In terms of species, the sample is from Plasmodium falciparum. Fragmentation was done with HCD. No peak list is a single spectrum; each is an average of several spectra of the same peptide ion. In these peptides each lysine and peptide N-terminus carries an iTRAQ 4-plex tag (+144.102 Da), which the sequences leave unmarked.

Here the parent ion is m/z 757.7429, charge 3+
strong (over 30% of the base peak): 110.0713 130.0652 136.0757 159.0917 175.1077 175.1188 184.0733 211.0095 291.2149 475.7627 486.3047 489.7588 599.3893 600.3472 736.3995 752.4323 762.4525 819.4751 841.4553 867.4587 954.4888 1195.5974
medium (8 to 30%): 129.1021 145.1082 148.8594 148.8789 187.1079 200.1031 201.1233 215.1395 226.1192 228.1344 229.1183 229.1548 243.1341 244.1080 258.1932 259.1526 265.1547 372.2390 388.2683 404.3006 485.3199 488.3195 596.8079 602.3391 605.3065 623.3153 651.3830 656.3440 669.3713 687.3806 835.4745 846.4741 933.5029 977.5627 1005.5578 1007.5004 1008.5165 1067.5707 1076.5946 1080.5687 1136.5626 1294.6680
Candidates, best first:
  LLDLYGWAQLSDTYVTLR 0.99
Modified residues: only the fixed ones
Formula: C103[13C]3H163N24[15N]O30
Calculated monoisotopic mass: 2270.2069 Da
Intensity explained: 46%
Stretches of unproven order: L2-D3, V15-L17
Peak identities:
136.0757 → imm(Y)
145.1082 → cleaved tag
159.0917 → imm(W)
175.1188 → y1+
200.1031 → internal AQ
201.1233 → internal LS
215.1395 → internal TL
229.1183 → internal LD
244.1080 → internal GW
258.1932 → b1+
486.3047 → b3+
488.3195 → y4+
599.3893 → b4+
651.3830 → y5+
752.4323 → y6+
762.4525 → b5+
819.4751 → b6+
867.4587 → y7+
954.4888 → y8+
977.5627 → a7+
1005.5578 → b7+
1067.5707 → y9+
1076.5946 → b8+